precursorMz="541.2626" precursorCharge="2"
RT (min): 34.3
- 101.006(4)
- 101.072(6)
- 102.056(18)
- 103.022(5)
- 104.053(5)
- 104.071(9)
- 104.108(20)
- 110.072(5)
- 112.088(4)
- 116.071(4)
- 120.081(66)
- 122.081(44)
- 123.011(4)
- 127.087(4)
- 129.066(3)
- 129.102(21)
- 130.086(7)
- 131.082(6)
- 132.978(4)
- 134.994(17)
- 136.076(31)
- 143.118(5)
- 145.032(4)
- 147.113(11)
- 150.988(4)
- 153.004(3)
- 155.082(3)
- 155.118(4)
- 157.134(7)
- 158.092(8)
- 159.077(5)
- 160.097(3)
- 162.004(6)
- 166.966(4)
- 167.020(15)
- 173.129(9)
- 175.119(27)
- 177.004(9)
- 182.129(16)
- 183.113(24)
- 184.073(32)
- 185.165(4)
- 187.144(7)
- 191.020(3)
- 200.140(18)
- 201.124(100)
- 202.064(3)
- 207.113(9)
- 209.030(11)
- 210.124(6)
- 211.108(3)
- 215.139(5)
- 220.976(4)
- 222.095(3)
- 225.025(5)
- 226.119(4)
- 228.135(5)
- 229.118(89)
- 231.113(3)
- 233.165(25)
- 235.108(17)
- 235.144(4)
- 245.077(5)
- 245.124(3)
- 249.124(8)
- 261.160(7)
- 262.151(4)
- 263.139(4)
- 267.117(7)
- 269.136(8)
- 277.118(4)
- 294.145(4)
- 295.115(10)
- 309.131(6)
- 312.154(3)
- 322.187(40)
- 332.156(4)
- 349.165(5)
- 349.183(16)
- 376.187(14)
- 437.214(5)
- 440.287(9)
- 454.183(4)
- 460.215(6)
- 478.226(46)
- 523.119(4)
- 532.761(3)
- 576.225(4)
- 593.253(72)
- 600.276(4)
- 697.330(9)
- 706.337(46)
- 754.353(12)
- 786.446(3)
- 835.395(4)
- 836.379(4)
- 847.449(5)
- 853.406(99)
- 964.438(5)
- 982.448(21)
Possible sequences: {"VEFLDESSR": "weak, 50%", "VEFIDESSR": "weak, 50%"}
Leucine and isoleucine cannot be told apart here.
Measured neutral mass: 1080.511 Da
Fragment matches (best match):
102.056,imm(E)
112.088,imm(R-17)
120.081,imm(F)
158.092,y1-17
175.119,y1
201.124,a2
211.108,b2-18
229.118,b2
233.165,internal FL-28
245.077,internal DE
245.124,y2-17
249.124,internal EF-28
261.160,internal FL
262.151,y2
277.118,internal EF
332.156,y3-17
349.183,y3
376.187,b3
460.215,y4-18
478.226,y4
576.225,y5-17
593.253,y5
706.337,y6
835.395,y7-18
836.379,y7-17
853.406,y7
964.438,y8-18
982.448,y8
Probable co-eluting peptide: QVTGPYDFR [z=2] - b2 228.135, y2 322.187, y3 437.214, y4 600.276, y5 697.330, y6 754.353

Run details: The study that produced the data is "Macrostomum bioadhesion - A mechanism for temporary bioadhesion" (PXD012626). Organism of origin: Macrostomum lignano. Footprint, tail tissue or PNA pull-down proteins reduced (DTT), alkylated (iodoacetamide), digested with trypsin, chymotrypsin, V8, LysC or LysN, ZipTip C18 cleanup; nano-HPLC C18 column coupled to Q Exactive. The peptides come from proteins digested with trypsin. Instrument used: Q Exactive. Fragmentation used: HCD.